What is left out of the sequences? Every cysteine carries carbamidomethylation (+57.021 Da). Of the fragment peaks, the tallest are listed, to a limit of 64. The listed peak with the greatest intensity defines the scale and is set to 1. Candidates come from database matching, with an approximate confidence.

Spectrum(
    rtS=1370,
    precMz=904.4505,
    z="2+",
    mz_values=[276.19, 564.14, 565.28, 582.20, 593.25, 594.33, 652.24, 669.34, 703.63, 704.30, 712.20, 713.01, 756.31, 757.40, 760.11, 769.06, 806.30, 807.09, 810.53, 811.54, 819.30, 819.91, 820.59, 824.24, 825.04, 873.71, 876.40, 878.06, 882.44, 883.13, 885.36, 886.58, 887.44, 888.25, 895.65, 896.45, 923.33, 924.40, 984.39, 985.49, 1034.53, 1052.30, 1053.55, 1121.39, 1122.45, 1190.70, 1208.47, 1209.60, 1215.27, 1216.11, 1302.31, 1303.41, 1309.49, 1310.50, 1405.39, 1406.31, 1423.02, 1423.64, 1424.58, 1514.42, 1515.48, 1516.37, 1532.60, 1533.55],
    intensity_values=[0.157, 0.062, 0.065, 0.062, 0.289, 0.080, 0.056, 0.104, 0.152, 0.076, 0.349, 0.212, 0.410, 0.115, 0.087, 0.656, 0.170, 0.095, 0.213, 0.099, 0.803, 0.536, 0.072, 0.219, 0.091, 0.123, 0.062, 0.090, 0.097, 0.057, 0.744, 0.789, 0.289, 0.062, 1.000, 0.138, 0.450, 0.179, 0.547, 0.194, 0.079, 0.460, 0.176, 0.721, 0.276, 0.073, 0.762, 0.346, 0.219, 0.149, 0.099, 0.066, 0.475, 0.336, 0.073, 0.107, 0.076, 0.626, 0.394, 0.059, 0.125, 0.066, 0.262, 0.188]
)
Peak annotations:
276.19 y2 +TR
593.25 y5 +STE
756.31 y6 +Y
885.36 y7 +E
984.39 y8 +V
1121.39 y9 +H
1208.47 y10 +S
1309.49 y11 +T
1423.64 y12 +N
712.20 y12(2+)
769.06 y13(2+) +I
819.30 y14(2+) +T
876.40 y15(2+) +I
824.24 b8
923.33 b9 +V
1052.30 b10 +E
1215.27 b11 +Y
1302.31 b12 +S
1532.60 b14 +TE
1405.39 y12-H2O
810.53 y14-H2O(2+)
582.20 b6-H2O
669.34 b7-H2O
806.30 b8-H2O
1034.53 b10-H2O
1514.42 b14-H2O
1515.48 b14-NH3
895.65 parent-H2O(2+)
594.33 y5 isotope
757.40 y6 isotope
825.04 b8 isotope
924.40 b9 isotope
985.49 y8 isotope
1122.45 y9 isotope
1209.60 y10 isotope
1216.11 b11 isotope
1303.41 b12 isotope
1310.50 y11 isotope
1424.58 y12 isotope
1516.37 b14-NH3 isotope
1533.55 b14 isotope
Candidates: {"GITINTSHVEYSTETR": 0.99}
Modified residues: none
Chemical formula: C76H122N22O29
Calculated mass: 1806.8748 Da
Matched intensity: 78%
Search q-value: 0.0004
Precursor neutral mass: 1806.886 Da
Stretches of unproven order: T13-E14, T15-R16

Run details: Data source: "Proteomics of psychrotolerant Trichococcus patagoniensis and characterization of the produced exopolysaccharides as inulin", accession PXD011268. The sample derives from Trichococcus patagoniensis. Sample conditions: strain: DSM 18806T; material: cells; treatment: growth at 30 °C; extract: French press lysate, in-gel tryptic digest; fraction: gel slice c. Digest: trypsin. MS/MS on LTQ Orbitrap, fragmentation by CID. Fragments were measured at unit resolution, so match them within 0.5 m/z.